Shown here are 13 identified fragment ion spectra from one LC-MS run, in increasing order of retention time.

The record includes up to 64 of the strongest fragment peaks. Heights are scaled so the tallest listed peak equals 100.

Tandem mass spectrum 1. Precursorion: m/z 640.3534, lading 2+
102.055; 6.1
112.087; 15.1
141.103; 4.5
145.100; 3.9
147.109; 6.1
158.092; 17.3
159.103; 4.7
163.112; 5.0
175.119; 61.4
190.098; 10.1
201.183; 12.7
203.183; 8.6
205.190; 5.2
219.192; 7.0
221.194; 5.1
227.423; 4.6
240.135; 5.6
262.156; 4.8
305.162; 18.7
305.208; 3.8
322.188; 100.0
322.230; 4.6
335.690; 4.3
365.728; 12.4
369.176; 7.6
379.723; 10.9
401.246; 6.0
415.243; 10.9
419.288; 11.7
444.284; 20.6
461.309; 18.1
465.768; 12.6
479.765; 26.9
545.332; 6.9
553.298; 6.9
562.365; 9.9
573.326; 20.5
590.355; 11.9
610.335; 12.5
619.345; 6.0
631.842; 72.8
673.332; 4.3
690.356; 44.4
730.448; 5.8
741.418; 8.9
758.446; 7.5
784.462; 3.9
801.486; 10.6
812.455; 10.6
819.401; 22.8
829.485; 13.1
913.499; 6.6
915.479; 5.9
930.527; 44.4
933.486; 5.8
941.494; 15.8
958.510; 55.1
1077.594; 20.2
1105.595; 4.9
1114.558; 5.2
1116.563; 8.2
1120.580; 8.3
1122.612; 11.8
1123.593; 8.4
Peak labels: y2 (322.188); precursor-NH3^2 (631.842); y1 (175.119); b6 (958.510); y6 (690.356); a6 (930.527); b6^2 (479.765); y7 (819.401); b2-NH3 (573.326); a7 (1077.594); y2-NH3 (305.162); b1 (461.309); y1-NH3 (158.092); b6-NH3 (941.494); imm. R-NH3 (112.087); b5 (829.485); b2 (590.355); b5^2 (415.243); b4^2 (379.723); a5 (801.486); b5-NH3 (812.455); a2 (562.365); b4-NH3 (741.418); internal-EPAA (369.176); b4 (758.446); b7^2 (553.298); imm. E (102.055); a4 (730.448); internal-PAA (240.135); b7 (1105.595); y6-NH3 (673.332)
Candidate: [iTRAQ8plex]-REPAAEFR - 99%

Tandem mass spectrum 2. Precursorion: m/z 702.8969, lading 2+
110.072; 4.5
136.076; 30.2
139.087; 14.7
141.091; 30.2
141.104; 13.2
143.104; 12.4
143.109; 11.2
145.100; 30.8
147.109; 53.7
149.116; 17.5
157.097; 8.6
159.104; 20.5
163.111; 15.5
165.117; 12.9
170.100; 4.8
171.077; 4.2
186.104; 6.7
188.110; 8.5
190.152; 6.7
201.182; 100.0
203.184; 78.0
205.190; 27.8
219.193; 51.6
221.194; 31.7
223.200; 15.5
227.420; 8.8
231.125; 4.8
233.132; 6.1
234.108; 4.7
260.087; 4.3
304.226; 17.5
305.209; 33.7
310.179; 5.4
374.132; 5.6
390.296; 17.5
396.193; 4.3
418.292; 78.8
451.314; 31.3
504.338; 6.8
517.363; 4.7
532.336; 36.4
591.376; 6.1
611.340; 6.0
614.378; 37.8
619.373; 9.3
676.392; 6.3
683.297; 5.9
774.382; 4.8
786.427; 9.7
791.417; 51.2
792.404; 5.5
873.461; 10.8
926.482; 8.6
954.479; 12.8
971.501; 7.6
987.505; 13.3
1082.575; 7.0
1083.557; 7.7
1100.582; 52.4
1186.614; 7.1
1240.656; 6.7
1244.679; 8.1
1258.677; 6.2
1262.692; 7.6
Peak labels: b1 (418.292); b5 (791.417); y2 (614.378); b2 (532.336); tag ion (305.209); y1 (451.314); imm. Y (136.076); a1 (390.296); y6 (987.505); b6 (954.479); y5 (873.461); y4 (786.427); b3 (619.373); a6 (926.482); a2 (504.338); b4 (676.392); a3 (591.376); internal-NSGD (374.132); b5-NH3 (774.382); internal-SGD (260.087)
Candidate: [iTRAQ8plex]-LNSGDYK[iTRAQ8plex] - 99%

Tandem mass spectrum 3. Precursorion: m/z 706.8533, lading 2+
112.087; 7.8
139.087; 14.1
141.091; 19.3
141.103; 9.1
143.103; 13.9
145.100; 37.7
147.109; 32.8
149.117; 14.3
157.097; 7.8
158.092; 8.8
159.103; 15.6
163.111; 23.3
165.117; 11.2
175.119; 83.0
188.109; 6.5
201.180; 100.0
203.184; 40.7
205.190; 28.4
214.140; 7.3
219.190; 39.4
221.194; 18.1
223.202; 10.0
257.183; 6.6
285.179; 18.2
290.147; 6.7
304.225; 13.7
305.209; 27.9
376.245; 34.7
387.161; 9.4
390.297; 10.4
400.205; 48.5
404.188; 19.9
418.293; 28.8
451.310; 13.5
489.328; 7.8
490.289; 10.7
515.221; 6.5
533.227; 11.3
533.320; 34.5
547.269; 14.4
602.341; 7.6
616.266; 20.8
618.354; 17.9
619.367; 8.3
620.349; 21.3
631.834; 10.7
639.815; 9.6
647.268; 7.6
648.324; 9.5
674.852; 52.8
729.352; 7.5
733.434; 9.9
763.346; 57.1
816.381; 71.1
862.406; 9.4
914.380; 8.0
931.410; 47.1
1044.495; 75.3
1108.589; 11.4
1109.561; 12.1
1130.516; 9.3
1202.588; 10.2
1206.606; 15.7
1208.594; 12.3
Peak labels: y1 (175.119); y7-CH4SO (816.381); precursor-CH4SO^2 (674.852); y8-CH4SO (931.410); b2 (533.320); b1 (418.293); tag ion (305.209); b3 (620.349); y5-CH4SO (616.266); y3 (404.188); y4 (533.227); a1 (390.297); b4 (733.434); y3-NH3 (387.161); y1-NH3 (158.092); imm. R-NH3 (112.087); b3-H2O (602.341); y6-CH4SO (729.352); y2 (290.147); y4-H2O (515.221)
Candidate: [iTRAQ8plex]-IDSLM[Oxidation]ENDR - 99%

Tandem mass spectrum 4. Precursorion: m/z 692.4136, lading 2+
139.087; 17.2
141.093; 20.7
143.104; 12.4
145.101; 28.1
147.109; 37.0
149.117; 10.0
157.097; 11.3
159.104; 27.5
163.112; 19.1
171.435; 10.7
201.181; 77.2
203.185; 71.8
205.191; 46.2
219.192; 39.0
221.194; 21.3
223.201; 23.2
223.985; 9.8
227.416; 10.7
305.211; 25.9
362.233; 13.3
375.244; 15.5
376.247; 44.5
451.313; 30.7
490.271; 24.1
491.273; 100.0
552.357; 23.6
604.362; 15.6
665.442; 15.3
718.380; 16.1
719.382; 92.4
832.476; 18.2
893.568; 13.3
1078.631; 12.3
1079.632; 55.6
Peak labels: b2 (491.273); b4 (719.382); b1 (376.247); y1 (451.313); tag ion (305.211); y2 (552.357); b5 (832.476); b3 (604.362); y3 (665.442); y5 (893.568)
Candidate: [iTRAQ8plex]-ADIDLTK[iTRAQ8plex] - 95%

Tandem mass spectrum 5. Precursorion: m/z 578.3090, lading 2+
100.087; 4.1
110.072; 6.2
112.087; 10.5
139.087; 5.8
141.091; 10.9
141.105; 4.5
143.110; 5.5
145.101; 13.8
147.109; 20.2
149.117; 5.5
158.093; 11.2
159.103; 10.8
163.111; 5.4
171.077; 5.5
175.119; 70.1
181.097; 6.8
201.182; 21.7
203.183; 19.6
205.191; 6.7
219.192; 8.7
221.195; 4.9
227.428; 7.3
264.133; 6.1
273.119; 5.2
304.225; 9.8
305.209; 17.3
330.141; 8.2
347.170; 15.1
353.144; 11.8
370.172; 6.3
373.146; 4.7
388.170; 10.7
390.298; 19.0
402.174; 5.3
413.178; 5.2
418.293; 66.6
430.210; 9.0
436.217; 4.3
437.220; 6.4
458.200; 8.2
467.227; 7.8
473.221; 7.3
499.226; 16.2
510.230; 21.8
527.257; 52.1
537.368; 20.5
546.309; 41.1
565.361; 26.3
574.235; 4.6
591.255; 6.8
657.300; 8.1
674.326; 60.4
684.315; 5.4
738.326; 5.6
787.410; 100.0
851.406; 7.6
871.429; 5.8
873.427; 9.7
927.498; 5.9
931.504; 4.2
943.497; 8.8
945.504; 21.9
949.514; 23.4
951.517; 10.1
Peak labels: y1 (175.119); b1 (418.293); y6-CH4SO (674.326); y5-CH4SO (527.257); precursor-CH4SO^2 (546.309); b2 (565.361); a2 (537.368); a1 (390.298); y3 (347.170); y1-NH3 (158.093); imm. R-NH3 (112.087); y3-NH3 (330.141); y5 (591.255); y6 (738.326); y2-NH3 (273.119); y5-NH3 (574.235)
Candidate: [iTRAQ8plex]-IFPM[Oxidation]GDR - 95%

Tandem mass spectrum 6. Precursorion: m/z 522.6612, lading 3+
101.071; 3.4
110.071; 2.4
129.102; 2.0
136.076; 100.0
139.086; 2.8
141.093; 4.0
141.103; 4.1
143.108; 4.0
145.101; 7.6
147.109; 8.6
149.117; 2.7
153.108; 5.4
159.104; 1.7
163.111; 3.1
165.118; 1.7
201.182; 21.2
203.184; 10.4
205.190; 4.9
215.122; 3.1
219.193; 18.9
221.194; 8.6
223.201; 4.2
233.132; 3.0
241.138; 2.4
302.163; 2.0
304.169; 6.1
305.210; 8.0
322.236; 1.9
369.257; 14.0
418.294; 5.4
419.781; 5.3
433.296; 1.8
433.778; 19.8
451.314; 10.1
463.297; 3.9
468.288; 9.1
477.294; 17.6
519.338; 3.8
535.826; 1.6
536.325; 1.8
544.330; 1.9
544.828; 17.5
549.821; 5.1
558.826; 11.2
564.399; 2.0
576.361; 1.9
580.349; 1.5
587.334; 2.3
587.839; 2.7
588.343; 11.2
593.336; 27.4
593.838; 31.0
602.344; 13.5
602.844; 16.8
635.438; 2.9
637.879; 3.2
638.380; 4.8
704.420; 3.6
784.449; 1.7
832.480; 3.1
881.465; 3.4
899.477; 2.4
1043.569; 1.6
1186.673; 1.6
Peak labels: y1 (451.314); tag ion (305.210); b1 (418.294); b2 (519.338); b4 (704.420); imm. Q (101.071); b5 (832.480); y3 (635.438); y2 (564.399); b3 (576.361)
Candidate: [iTRAQ8plex]-LTGQQVAIK[iTRAQ8plex] - 90%

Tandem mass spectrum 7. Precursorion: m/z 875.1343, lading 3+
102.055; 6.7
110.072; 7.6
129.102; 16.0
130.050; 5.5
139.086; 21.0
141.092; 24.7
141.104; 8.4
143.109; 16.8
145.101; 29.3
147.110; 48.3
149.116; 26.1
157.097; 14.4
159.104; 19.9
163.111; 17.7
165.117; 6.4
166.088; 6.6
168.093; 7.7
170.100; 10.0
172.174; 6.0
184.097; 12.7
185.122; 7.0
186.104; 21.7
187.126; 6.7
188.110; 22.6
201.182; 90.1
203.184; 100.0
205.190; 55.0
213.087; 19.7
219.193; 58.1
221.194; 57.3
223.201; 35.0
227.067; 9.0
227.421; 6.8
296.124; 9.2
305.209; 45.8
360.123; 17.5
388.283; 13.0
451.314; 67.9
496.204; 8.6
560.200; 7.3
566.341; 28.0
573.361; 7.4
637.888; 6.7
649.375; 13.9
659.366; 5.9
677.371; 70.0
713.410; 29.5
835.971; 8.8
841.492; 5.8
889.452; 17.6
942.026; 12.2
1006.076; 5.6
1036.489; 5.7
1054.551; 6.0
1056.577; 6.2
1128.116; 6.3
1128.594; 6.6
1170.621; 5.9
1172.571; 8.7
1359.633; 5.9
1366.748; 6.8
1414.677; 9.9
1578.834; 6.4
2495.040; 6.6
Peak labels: b3 (677.371); y1 (451.314); tag ion (305.209); y3 (713.410); y2 (566.341); b5 (889.452); internal-PDM[Oxidation] (360.123); a3 (649.375); b2-H2O (227.067); b8-CH4SO (1172.571); y4^2 (573.361); internal-PDM[Oxidation]AE (560.200); a1 (102.055); y5^2 (637.888); b3-H2O (659.366); b6 (1036.489); b1 (130.050)
Candidate: [Acetyl]-SDK[iTRAQ8plex]PDM[Oxidation]AEIEK[iTRAQ8plex]FDK[iTRAQ8plex] - 99%

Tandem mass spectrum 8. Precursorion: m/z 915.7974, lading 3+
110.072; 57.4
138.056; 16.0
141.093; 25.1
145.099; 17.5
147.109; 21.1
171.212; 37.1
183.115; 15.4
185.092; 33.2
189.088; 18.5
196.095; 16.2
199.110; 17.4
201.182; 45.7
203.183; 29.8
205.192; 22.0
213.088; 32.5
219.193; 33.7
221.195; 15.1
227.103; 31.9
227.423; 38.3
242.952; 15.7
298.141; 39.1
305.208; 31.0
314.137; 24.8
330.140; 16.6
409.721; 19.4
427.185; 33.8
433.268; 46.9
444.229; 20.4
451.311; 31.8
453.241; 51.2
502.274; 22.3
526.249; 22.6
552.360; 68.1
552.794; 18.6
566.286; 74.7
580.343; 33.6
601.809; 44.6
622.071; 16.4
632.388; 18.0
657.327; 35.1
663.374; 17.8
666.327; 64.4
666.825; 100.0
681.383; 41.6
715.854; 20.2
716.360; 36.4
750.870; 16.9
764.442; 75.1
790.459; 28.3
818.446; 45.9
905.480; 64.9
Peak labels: b9^2 13C (666.825); y4 (764.442); b7^2 (566.286); y2 (552.360); b5 (905.480); b9^2 (666.327); imm. H (110.072); b5^2 (453.241); b1 (433.268); b4 (818.446); b8^2 (601.809); b3 (681.383); b9-H2O^2 (657.327); b2 (580.343); internal-SP (185.092); internal-PD (213.088); internal-PE (227.103); y1 (451.311); tag ion (305.208); internal-PEAEV (526.249); b5-H2O^2 (444.229); b10^2 (715.854); b4^2 (409.721); b3-H2O (663.374); b11-NH3^2 (750.870)
Candidate: [iTRAQ8plex]-QFTHSPEAEVSTESFPDTK[iTRAQ8plex] - 99%

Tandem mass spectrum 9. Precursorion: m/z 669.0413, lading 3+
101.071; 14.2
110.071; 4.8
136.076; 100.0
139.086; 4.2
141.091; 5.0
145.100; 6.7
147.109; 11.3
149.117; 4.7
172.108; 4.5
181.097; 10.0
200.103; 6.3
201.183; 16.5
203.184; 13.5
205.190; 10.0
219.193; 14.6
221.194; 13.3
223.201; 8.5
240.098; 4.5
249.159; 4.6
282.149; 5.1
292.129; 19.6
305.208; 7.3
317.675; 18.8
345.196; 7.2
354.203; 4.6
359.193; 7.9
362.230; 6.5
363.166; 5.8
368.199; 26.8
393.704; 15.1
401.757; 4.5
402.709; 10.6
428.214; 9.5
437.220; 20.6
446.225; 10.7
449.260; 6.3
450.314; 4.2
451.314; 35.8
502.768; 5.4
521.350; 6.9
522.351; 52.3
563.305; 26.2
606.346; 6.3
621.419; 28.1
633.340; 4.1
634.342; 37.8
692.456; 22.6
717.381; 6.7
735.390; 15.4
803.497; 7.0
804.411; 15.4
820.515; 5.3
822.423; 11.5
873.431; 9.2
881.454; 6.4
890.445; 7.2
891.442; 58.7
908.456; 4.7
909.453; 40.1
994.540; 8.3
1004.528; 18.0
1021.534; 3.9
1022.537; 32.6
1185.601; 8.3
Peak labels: imm. Y (136.076); b7-H2O (891.442); y2 (522.351); b7 (909.453); b4 (634.342); y1 (451.314); b8 (1022.537); y3 (621.419); b3 (563.305); y4 (692.456); internal-YQ (292.129); b8-H2O (1004.528); b5 (735.390); b6-H2O (804.411); imm. Q (101.071); b6 (822.423); a8 (994.540); b9 (1185.601); tag ion (305.208); b5-H2O (717.381); b1 (362.230); a7 (881.454); internal-QA (200.103); b2 (449.260); a4 (606.346); internal-YQA (363.166); y5 (820.515); internal-QA-CO (172.108)
Candidate: [iTRAQ8plex]-GSNATSSLYQAVAK[iTRAQ8plex] - 99%

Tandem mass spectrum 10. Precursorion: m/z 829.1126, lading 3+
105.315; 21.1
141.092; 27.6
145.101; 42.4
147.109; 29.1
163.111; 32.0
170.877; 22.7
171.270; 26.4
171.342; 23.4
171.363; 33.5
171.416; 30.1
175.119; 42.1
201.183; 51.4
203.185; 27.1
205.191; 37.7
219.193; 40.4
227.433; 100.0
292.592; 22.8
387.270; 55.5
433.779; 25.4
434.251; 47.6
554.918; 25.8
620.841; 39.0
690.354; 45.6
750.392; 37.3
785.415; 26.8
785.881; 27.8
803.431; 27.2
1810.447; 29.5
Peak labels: y3 (387.270); b1 (434.251); y6 (690.354); y1 (175.119); b5^2 (620.841); y7 (803.431); b8^2 (785.415); b2^2 (433.779)
Candidate: [iTRAQ8plex]-EK[iTRAQ8plex]VC[Carbamidomethyl]DEEALLGMDLVR - 99%

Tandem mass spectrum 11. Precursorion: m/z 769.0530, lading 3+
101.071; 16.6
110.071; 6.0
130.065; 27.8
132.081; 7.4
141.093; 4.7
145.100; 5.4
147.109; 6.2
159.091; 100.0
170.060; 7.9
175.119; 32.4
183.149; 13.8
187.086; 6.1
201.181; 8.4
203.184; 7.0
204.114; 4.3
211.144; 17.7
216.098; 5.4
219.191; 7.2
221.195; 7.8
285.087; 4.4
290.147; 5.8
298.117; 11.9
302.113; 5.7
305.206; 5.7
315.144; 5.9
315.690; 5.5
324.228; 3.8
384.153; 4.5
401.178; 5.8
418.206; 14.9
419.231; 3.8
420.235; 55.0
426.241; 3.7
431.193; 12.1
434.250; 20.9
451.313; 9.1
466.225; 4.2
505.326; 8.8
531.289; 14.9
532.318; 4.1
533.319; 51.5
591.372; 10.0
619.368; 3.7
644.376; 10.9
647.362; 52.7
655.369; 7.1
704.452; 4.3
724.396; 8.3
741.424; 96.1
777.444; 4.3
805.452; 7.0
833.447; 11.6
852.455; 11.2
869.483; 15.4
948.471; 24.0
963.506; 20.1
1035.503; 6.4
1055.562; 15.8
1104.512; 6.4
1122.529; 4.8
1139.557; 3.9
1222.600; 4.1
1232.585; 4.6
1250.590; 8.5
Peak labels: imm. W (159.091); y6 (741.424); b1 (420.235); b3 (647.362); b2 (533.319); y1 (175.119); b5 (948.471); internal-PL (211.144); imm. Q (101.071); y8 (1055.562); y7 (869.483); y4 (531.289); y3 (418.206); internal-PL-CO (183.149); b4 (833.447); y7-NH3 (852.455); y5 (644.376); a2 (505.326); b8 (1250.590); y6-NH3 (724.396); a4 (805.452); b6 (1035.503); b7-H2O (1104.512); internal-QW (315.144); y3-NH3 (401.178); y2 (290.147); internal-WD (302.113); internal-SQ (216.098); b7 (1122.529); b8-H2O (1232.585); a8 (1222.600); internal-PLI (324.228); y7-H2O^2 (426.241); a3 (619.368)
Candidate: [iTRAQ8plex]-DINWDSSQWQPLIQDR - 99%

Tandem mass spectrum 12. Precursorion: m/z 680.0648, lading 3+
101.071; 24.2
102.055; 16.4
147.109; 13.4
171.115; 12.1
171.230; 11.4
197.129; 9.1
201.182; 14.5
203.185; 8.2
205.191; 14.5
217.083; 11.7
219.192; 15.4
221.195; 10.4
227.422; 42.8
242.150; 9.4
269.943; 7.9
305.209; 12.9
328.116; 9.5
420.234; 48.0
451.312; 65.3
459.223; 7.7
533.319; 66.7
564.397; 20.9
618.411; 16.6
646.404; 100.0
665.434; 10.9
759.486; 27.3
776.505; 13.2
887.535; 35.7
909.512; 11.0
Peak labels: b3 (646.404); b2 (533.319); y1 (451.312); b1 (420.234); b5 (887.535); b4 (759.486); imm. Q (101.071); y2 (564.397); a3 (618.411); imm. E (102.055); tag ion (305.209); y5 (909.512)
Candidate: [iTRAQ8plex]-DLLLQLEDETLK[iTRAQ8plex] - 99%

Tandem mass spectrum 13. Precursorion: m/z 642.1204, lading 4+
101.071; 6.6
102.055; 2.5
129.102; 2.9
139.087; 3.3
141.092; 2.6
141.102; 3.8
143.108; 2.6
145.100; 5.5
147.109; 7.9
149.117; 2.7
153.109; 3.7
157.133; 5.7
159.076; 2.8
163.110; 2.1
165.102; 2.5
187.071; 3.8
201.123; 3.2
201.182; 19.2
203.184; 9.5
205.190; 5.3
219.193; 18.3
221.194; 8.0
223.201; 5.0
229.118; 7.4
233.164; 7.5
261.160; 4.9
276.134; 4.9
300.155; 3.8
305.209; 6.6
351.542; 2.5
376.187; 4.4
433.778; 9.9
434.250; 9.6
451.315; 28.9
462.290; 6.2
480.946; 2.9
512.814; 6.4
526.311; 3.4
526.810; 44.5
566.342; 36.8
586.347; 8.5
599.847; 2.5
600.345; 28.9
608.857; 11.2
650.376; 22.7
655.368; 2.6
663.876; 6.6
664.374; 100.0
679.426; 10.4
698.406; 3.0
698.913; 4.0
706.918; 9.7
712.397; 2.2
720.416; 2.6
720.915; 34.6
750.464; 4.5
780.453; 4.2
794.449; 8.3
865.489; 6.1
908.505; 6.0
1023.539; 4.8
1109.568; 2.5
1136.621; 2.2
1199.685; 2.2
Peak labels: b6^2 (664.374); b4^2 (526.810); y2 (566.342); b7^2 (720.915); y1 (451.315); b5^2 (600.345); y3 (679.426); b2^2 (433.778); b1 (434.250); b8^2 (794.449); internal-LF-CO (233.164); internal-LD (229.118); imm. Q (101.071); tag ion (305.209); b3^2 (462.290); y5 (865.489); b10^2 (908.505); internal-FQ (276.134); internal-LF (261.160); y4 (750.464); internal-FLD (376.187); internal-LDA (300.155); internal-GE (187.071); internal-LD-CO (201.123); internal-GE-CO (159.076); b6-H2O^2 (655.368); imm. E (102.055); b7-NH3^2 (712.397); b5 (1199.685)
Candidate: [iTRAQ8plex]-EK[iTRAQ8plex]GEFQLFLDALDK[iTRAQ8plex] - 99%

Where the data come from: Sample from Capra hircus. Experimental condition: strain: Anhui white goat; material: ovary; itraq mix: prepubertal and pubertal ovaries. Enzyme: trypsin. Instrument = Q Exactive HF.